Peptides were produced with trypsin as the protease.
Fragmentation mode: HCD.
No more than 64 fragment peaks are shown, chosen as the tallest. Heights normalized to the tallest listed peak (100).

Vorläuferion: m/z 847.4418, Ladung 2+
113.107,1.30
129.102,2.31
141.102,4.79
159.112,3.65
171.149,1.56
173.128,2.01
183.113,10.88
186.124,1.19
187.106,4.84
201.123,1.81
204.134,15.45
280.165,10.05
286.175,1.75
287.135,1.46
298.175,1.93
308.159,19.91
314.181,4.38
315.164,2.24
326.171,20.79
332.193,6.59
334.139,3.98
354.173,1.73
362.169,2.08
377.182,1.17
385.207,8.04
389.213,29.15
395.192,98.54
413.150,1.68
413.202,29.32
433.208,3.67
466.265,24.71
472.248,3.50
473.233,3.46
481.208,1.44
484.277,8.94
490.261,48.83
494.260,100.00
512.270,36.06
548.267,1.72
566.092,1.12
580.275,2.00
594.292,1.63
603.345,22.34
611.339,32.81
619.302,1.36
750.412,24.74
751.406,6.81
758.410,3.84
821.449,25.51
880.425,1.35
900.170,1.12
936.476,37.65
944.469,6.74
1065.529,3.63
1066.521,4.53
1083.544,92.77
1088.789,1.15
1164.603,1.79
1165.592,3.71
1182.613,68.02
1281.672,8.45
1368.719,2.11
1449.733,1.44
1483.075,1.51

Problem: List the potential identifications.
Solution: [Gln->pyro-Glu]-QTLSVVFDAFITGQGK (prob. 0.99)

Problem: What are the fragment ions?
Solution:
  129.102 y1-H2O
  173.128 int(LS-CO)
  183.113 int(LS-H2O)
  186.124 y2-H2O
  187.106 y2-NH3
  201.123 int(LS)
  204.134 y2
  286.175 int(SVV)
  287.135 int(TGQ)
  298.175 a3
  308.159 b3-H2O
  314.181 y3-H2O
  315.164 y3-NH3
  326.171 b3
  332.193 y3
  334.139 int(FDA)
  362.169 int(VFD)
  385.207 a4
  389.213 y4
  395.192 b4-H2O
  413.202 b4
  433.208 int(VFDA)
  472.248 y5-H2O
  473.233 y5-NH3
  481.208 int(FDAF)
  484.277 a5
  490.261 y5
  494.260 b5-H2O
  512.270 b5
  603.345 y6
  611.339 b6
  750.412 y7
  758.410 b7
  821.449 y8
  936.476 y9
  944.469 b9
  1065.529 y10-H2O
  1066.521 y10-NH3
  1083.544 y10
  1164.603 y11-H2O
  1165.592 y11-NH3
  1182.613 y11
  1281.672 y12
  1368.719 y13